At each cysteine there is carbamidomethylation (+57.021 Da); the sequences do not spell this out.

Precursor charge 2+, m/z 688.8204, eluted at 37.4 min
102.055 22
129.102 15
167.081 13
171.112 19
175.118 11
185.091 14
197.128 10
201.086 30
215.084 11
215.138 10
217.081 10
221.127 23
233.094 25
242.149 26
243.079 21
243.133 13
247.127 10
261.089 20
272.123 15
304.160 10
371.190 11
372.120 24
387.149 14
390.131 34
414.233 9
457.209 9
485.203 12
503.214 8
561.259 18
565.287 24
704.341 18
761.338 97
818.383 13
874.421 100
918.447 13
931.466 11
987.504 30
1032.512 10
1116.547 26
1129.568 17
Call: EMEILAEQEER (confidence 0.99)
Calculated monoisotopic mass: 1375.6289 Da | Precursor mass error: -2.0 ppm | From protein: EF-hand domain-containing protein D2-like (LOC116296524, A0A6P8HVH6) | Location: 160-170 | Measured neutral mass: 1375.626 Da | Peptide ends: one end was not made by the enzyme
Marked peaks: [(102.055, "a1"), (175.118, "y1"), (201.086, "internal AE"), (215.138, "internal EI-28"), (233.094, "a2"), (243.079, "b2-18"), (243.133, "internal EI"), (261.089, "b2"), (304.160, "y2"), (372.120, "b3-18"), (387.149, "internal EQE"), (390.131, "b3"), (485.203, "b4-18"), (503.214, "b4"), (561.259, "y4"), (761.338, "y6"), (874.421, "y7"), (987.504, "y8"), (1116.547, "y9")]

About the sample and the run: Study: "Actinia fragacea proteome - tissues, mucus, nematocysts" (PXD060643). Taxonomy: Actinia fragacea. Conditions of this sample: extract: SDT buffer protein extract, trypsin digest. The enzyme used for digestion was trypsin. Data were collected on Q Exactive HF.